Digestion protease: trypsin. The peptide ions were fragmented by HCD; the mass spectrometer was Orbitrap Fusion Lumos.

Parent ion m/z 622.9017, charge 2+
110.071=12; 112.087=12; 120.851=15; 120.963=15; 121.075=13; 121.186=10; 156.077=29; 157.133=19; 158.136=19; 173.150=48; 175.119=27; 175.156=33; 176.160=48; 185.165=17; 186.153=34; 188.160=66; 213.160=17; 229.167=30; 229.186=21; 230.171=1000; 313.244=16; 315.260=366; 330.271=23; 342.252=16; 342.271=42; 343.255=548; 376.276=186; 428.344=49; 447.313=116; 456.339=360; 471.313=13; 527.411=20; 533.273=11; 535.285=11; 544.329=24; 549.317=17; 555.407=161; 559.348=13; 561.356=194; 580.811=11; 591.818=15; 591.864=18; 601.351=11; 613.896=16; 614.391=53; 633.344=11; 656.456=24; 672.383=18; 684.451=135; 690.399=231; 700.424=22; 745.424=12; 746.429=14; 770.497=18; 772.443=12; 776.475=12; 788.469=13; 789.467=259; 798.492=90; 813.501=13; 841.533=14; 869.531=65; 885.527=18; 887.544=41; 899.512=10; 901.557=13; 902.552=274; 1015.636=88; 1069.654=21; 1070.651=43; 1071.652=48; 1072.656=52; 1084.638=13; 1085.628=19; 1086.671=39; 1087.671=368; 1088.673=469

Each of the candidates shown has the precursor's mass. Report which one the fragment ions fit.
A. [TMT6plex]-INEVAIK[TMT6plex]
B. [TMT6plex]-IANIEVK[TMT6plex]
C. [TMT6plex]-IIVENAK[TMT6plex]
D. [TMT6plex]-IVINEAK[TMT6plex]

C.

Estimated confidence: 99%
Fragment annotation:
230.17	whole tag
343.26	b1
315.26	a1
456.34	b2
902.55	y6
789.47	y5
690.40	y4
561.36	y3
376.28	y1
555.41	b3
684.45	b4
447.31	y2
798.49	b5
869.53	b6
614.39	p-NH3^2+
428.34	a2
656.46	a4
544.33	y3-NH3
527.41	a3
672.38	y4-H2O
770.50	a5
885.53	y6-NH3
185.17	int. IV-CO
213.16	int. IV
613.90	p-H2O^2+
841.53	a6
772.44	y5-NH3